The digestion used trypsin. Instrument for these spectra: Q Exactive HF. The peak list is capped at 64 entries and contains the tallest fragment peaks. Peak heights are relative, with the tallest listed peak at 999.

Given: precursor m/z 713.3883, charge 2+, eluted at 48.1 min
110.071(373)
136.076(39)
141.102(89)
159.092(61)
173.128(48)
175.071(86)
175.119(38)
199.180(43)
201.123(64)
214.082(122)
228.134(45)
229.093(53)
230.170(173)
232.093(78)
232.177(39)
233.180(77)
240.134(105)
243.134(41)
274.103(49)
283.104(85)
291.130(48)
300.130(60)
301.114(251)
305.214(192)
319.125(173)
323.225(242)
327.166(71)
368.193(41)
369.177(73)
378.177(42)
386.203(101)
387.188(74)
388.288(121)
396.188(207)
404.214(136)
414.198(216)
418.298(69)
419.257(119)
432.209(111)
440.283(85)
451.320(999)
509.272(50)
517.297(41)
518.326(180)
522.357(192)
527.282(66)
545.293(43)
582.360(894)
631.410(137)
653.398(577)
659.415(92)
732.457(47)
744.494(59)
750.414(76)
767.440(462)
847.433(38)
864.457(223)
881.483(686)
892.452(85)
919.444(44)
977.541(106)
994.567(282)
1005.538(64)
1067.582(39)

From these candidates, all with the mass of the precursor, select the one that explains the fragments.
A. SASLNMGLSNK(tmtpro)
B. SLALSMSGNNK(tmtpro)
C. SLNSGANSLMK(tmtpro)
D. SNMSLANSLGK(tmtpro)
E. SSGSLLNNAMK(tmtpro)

E = SSGSLLNNAMK(tmtpro).

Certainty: very strong, 99%
Peak identities:
- internal SL-CO, 173.13
- b2, 175.07
- internal SL, 201.12
- b3-H2O, 214.08
- internal LN, 228.13
- internal NN, 229.09
- b3, 232.09
- a4, 291.13
- internal NNA, 300.13
- b4-H2O, 301.11
- whole tag, 305.21
- b4, 319.13
- a5, 404.21
- b5-H2O, 414.20
- b5, 432.21
- y1, 451.32
- a6, 517.30
- b6-H2O, 527.28
- b6, 545.29
- y2, 582.36
- y3, 653.40
- y4-NH3, 750.41
- y4, 767.44
- y5-NH3, 864.46
- y5, 881.48
- y6-NH3, 977.54
- y6, 994.57